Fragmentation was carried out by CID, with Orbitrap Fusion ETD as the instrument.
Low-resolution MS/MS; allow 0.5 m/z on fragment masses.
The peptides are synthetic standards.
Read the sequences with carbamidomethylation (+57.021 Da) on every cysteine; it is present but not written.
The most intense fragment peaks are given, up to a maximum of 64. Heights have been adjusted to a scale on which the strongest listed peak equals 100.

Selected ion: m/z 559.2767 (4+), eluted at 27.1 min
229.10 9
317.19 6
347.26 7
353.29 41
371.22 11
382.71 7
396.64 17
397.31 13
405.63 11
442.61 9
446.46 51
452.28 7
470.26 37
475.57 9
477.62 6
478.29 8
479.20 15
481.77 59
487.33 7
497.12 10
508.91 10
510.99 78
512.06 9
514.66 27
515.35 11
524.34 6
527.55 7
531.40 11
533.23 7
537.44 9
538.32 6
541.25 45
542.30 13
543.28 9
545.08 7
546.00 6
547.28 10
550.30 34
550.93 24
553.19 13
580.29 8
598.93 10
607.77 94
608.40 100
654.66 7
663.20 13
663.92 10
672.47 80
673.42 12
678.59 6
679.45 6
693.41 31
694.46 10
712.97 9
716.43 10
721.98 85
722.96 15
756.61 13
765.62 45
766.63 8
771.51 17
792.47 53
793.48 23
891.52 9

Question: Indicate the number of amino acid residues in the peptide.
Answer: Residues: 20.

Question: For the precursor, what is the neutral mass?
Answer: A neutral mass of 2233.078 Da follows from (m/z − 1.00728) × 4.

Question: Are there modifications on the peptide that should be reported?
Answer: None.

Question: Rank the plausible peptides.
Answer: VHETLLVVEPTHSSPEGSCR 99%

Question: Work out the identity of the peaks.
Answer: y2-H2O 317.19, b6²⁺ 347.26, y6²⁺ 353.29, y7²⁺ or b7²⁺ 396.64, y11³⁺ 405.63, b8²⁺ 446.46, y4 479.20, y13³⁺ or b13³⁺ 481.77, b9²⁺ or b14³⁺ 510.99, b10-H2O²⁺ or y10-H2O²⁺ 550.30, b5 580.29, y11²⁺ 607.77, y5 608.40, y12²⁺ 672.47, b12²⁺ 678.59, b6 693.41, b6 iso1 694.46, y13²⁺ or b13²⁺ 721.98, b14-H2O²⁺ 756.61, b14²⁺ 765.62, y14²⁺ 771.51, y7 or b7 792.47, b8 891.52